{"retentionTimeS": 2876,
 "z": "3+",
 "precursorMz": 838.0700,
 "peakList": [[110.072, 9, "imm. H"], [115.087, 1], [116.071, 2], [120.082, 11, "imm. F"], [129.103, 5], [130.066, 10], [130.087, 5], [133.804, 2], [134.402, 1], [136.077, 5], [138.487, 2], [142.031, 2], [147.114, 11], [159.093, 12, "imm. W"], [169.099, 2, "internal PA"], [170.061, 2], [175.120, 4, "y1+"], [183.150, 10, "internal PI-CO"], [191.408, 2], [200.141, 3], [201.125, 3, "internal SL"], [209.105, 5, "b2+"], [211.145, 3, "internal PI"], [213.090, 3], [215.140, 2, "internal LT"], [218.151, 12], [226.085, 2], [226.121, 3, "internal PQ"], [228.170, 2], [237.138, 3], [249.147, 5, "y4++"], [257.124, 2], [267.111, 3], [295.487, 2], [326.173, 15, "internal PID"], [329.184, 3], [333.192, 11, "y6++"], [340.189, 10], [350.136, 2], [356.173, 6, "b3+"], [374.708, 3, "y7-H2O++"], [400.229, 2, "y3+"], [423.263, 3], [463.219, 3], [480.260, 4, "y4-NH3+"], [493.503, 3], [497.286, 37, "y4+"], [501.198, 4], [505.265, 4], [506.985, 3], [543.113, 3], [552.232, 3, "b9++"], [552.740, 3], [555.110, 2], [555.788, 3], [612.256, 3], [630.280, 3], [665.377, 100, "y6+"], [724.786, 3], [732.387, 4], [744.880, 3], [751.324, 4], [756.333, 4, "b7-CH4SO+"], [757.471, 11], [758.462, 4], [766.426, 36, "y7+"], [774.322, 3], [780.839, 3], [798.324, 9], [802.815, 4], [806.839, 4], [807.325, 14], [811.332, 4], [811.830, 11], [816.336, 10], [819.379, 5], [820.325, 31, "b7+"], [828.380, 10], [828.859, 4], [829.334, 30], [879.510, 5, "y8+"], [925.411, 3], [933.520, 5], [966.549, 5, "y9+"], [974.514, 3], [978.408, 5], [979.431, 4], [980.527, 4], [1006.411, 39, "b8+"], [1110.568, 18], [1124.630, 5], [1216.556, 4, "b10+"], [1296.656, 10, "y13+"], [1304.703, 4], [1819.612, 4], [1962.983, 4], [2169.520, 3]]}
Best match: AHFSTM[Oxidation]EWPIDGGTSLTPAPPQR [0.99]
Modifications: oxidation on M6
Molecular formula: C111H166N30O35S
Intensity explained: 54%
Bonds covered: 13 of 22
Source protein: LLGL scribble cell polarity complex component 2 (LLGL2, Q6P1M3)
Residues: 413-435
Taxon: Homo sapiens

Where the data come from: In terms of species, the sample is from Homo sapiens. MS/MS fragmentation: HCD.